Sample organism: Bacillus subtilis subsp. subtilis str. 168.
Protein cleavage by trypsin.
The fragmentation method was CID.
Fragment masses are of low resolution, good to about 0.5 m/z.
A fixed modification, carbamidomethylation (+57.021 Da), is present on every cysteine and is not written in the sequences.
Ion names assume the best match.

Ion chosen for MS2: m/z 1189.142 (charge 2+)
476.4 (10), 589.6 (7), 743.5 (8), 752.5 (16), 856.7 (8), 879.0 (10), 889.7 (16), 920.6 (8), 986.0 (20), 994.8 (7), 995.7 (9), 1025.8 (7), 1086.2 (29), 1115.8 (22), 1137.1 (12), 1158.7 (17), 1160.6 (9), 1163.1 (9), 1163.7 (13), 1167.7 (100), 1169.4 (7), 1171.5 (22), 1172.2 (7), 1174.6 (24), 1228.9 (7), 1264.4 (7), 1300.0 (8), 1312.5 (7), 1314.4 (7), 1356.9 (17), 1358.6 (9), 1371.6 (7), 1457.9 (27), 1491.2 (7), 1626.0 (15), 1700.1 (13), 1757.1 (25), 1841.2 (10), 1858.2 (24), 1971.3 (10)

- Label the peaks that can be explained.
  476.4 y4 | 589.6 y5 | 752.5 y6 | 889.7 y7 | 1115.8 y9 | 1228.9 y10 | 1300.0 y11 | 1356.9 y12 | 1457.9 y13 | 1700.1 y15 | 1757.1 y16 | 879.0 y16^2 | 1858.2 y17 | 1971.3 y18 | 1086.2 y20^2 | 920.6 b8 | 1626.0 b15 | 1841.2 y17-NH3

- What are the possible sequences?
  - (carb)-YTVLTGNQTGALLLHYLLSEK (confidence 85%)
- none of these (confidence 15%)

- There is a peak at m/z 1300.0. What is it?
  The ion at m/z 1300.0 is y11, corresponding to the last 11 residues (ALLLHYLLSEK), charge 1+.